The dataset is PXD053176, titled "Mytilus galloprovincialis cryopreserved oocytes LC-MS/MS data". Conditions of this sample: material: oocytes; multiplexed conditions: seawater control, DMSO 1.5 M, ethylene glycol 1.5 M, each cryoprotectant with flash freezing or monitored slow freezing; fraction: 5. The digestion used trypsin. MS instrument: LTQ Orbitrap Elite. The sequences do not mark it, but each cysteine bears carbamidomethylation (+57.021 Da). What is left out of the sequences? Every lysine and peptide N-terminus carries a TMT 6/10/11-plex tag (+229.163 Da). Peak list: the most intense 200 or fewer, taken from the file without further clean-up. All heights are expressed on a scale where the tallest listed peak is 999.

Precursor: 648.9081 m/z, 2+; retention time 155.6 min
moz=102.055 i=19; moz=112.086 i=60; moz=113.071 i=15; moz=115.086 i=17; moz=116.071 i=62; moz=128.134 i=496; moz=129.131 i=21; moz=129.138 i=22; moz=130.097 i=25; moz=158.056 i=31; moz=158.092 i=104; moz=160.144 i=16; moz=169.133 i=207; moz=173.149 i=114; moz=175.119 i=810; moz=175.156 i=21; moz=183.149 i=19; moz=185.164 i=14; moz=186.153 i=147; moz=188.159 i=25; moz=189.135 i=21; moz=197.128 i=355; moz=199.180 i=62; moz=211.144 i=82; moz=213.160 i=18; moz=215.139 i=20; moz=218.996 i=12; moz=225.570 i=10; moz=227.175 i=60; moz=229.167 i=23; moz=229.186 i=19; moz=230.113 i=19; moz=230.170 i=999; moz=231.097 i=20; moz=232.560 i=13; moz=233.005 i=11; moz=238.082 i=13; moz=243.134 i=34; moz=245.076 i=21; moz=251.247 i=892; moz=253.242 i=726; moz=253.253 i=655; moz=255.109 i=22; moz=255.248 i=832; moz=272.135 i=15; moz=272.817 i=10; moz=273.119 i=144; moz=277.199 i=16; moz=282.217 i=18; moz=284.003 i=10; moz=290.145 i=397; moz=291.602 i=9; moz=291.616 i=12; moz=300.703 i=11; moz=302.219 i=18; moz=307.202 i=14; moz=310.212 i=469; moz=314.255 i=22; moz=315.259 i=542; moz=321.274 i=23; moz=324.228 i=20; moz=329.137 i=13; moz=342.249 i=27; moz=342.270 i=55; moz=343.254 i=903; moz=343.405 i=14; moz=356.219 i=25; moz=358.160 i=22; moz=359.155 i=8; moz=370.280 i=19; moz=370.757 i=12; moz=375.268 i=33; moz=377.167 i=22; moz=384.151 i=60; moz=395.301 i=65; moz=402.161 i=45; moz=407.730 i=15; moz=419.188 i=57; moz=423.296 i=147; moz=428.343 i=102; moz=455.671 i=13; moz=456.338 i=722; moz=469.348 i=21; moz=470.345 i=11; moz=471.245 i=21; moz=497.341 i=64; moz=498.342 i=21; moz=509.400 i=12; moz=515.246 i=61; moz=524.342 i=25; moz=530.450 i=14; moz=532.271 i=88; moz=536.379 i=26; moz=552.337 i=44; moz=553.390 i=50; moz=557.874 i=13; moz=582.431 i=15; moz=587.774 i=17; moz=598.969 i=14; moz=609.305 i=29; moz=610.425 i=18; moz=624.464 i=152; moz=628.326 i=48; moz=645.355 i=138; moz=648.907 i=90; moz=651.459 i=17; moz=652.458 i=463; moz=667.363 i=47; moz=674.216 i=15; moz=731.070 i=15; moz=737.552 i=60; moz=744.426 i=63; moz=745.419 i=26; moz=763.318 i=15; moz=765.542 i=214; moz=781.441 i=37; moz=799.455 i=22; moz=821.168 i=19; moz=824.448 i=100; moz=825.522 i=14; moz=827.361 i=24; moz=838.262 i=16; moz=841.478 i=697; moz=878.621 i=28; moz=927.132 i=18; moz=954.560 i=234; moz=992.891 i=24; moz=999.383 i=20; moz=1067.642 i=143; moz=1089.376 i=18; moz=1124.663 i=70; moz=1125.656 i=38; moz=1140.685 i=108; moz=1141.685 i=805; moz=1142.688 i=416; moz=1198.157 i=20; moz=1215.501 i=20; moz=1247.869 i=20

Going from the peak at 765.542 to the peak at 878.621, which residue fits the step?
A residue mass of 113.084, that of leucine or isoleucine (L/I), matches the observed gap of 113.079.

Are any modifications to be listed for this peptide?
Modifications to report: none.

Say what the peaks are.
- y1+, 175.12
- y2+, 290.15
- y3+, 419.19
- y4+, 532.27
- y5+, 645.36
- y6+, 744.43
- y7+, 841.48
- y8+, 954.56
- b1+, 343.25
- b2+, 456.34
- b3+, 553.39
- b4+, 652.46
- b5+, 765.54
- b6+, 878.62
- y1-NH3+, 158.09
- y2-H2O+, 272.14
- y2-NH3+, 273.12
- y3-NH3+, 402.16
- y4-NH3+, 515.25
- y5-NH3+, 628.33
- y7-NH3+, 824.45
- a1+, 315.26
- a2+, 428.34
- a4+, 624.46
- a5+, 737.55
- parent++, 648.91
- PV-CO internal, 169.13
- IP-CO internal, 183.15
- VL-CO internal, 185.16
- PV internal, 197.13
- LL-CO internal, 199.18
- IP internal, 211.14
- VL internal, 213.16
- LE-CO internal, 215.14
- LL internal, 227.18
- LE internal, 243.13
- ED internal, 245.08
- IPV internal, 310.21
- LLE internal, 356.22
- LED internal, 358.16
- IPVL internal, 423.30
- LLED internal, 471.25
- PVLLE internal, 552.34
- PVLLED internal, 667.36
- immonium E, 102.06
- immonium R-NH3, 112.09
- tag ion, 230.17
- reporter ion, 128.13
- reporter ion, 129.13
- reporter ion, 129.14

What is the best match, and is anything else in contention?
LIPVLLEDR
Estimated probability: 0.99

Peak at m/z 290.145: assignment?
m/z 290.145 = y2+; the last 2 residues (DR), charge 1+.